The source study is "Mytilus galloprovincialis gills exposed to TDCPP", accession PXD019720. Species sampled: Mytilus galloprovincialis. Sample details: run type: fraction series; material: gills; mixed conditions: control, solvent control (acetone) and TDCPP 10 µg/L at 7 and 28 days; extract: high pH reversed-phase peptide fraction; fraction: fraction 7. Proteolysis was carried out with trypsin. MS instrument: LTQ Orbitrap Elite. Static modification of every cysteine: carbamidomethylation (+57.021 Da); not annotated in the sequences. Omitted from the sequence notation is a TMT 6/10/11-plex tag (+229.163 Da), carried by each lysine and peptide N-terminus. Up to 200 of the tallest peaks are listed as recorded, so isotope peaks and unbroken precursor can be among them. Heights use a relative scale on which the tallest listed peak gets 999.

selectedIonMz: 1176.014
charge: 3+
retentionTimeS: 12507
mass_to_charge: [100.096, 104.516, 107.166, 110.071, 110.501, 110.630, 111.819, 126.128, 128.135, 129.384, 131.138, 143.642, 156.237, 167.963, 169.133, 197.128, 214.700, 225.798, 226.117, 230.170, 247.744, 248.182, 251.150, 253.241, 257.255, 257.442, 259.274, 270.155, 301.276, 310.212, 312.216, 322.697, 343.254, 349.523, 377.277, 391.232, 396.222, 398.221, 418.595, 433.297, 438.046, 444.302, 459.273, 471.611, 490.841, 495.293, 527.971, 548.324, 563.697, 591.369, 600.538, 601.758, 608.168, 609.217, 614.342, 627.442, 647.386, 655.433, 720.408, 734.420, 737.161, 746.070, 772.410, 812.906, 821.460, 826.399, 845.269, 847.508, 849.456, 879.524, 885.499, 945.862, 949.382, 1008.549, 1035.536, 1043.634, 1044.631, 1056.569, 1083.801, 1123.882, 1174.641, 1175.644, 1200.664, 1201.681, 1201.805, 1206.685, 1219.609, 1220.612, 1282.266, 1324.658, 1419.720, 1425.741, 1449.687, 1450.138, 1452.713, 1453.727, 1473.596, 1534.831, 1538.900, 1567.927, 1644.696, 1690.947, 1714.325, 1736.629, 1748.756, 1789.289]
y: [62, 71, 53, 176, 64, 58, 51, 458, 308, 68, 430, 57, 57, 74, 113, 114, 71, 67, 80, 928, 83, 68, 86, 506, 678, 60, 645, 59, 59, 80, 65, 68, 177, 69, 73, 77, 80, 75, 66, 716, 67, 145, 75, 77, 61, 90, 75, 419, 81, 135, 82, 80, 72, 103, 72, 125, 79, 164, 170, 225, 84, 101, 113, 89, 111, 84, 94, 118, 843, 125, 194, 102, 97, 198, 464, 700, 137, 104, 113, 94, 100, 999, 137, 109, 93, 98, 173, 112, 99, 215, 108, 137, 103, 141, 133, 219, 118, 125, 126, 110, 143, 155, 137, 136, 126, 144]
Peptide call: ITFEEWPSIKPTTPLGQVPVLSVN[Deamidated]GK (99%)
Elemental formula: C156[13C]12H268N33[15N]3O45 | Intensity explained: 42% | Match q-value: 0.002 | Source protein: Prostaglandin-H2 D-isomerase / glutathione transferase (MGAL_10B070244, A0A8B6FMJ0) | Residues: 34-59 | Observed mass: 3525.020 Da | Order taken from the database: P7-S8, I9-V18, P19-V20, G25-K26
Peak annotations:
- y2, 433.297
- y3, 548.324
- y4, 647.386
- y5, 734.420
- y6, 847.508
- y8, 1043.634
- b1, 343.254
- b2, 444.302
- b3, 591.369
- b4, 720.408
- b5, 849.456
- b6, 1035.536
- b8, 1219.609
- b11-NH3 2+, 885.499
- a5, 821.460
- internal PVL, 310.212
- internal PLGQ, 396.222
- internal PLGQV, 495.293
- internal PSIK, 655.433
- whole tag, 230.170
- tag reporter, 126.128
- tag reporter, 128.135
- tag reporter, 131.138
- y8 iso1, 1044.631
- b8 iso1, 1220.612